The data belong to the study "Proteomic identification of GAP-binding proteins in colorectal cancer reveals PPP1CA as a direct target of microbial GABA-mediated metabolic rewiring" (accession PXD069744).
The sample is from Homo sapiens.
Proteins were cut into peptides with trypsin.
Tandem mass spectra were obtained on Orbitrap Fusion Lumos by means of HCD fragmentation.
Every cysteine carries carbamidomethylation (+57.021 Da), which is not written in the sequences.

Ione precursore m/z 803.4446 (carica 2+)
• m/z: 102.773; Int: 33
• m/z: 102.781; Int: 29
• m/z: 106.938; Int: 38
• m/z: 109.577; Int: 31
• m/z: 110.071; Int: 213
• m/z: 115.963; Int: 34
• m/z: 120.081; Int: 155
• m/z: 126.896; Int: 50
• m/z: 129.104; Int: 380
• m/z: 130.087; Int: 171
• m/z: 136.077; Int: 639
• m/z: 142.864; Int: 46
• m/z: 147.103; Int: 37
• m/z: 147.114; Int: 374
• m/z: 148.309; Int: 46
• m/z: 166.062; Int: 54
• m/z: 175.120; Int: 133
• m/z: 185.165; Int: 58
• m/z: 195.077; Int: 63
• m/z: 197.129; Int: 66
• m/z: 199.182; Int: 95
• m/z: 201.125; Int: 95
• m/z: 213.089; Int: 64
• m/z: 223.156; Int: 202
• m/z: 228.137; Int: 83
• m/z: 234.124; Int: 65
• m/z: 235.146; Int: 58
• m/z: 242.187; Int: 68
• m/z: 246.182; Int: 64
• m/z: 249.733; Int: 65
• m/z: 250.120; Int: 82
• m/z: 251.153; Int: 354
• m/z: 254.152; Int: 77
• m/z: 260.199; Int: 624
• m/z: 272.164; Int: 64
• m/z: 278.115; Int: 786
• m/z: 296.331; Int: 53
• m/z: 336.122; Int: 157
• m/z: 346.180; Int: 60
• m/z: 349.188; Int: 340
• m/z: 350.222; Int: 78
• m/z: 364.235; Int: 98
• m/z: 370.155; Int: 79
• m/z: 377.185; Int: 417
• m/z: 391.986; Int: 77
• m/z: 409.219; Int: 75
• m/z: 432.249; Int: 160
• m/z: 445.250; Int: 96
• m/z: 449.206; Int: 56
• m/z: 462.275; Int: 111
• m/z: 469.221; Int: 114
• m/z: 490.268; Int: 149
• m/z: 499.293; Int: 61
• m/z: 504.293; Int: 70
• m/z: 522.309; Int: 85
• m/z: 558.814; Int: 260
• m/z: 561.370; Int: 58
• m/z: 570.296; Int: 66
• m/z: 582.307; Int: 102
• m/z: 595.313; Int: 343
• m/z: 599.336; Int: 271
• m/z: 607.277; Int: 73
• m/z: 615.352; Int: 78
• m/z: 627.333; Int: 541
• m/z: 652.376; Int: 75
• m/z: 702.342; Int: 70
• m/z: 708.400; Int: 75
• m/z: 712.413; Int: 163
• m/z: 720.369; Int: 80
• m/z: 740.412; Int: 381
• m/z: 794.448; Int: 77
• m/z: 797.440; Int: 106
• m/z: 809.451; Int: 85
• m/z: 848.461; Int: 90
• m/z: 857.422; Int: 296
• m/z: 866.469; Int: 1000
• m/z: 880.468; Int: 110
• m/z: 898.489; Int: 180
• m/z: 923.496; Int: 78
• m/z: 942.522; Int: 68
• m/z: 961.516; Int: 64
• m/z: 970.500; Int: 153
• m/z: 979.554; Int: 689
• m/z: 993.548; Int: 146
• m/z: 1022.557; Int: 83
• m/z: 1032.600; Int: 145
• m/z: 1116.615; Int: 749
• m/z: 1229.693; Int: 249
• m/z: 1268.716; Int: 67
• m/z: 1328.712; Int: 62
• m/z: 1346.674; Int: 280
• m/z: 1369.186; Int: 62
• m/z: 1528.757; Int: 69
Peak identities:
866.469	y(8)+
278.115	b(3)+
1116.615	y(10)+
979.554	y(9)+
136.077	Y immonium
260.199	y(2)+
627.333	b(6)+
377.185	b(4)+
740.412	b(7)+
129.104	y(1)-H2O+
147.114	y(1)+
251.153	int LH
595.313	y(5)+
349.188	a(4)+
1346.674	b(13)+
599.336	a(6)+
558.814	y(10)++
1229.693	y(11)+
110.071	H immonium
223.156	int LH-CO
898.489	b(9)+
130.087	y(1)-NH3+
432.249	y(4)+
336.122	int YGD
490.268	b(5)+
993.548	b(10)-H2O+
462.275	a(5)+
880.468	b(9)-H2O+
797.440	b(8)+
364.235	int LHI
848.461	y(8)-H2O+
809.451	y(7)+
250.120	a(3)+
615.352	y(11)++
350.222	int VLH
254.152	int IGT-H2O
708.400	y(6)+
242.187	y(2)-H2O+
272.164	int IGT
449.206	int IYGD
Match: GGYVLHIGTIYGDLK (prob. 99%)
Elemental formula: C75H116N18O21; Calculated monoisotopic mass: 1604.8562 Da; Bonds covered: 11 of 14; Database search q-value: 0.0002; Protein: Alanine--tRNA ligase, cytoplasmic (AARS1, P49588); Organism: Homo sapiens; Measured neutral mass: 1604.875 Da; Order taken from the database: G1-Y3, G12-D13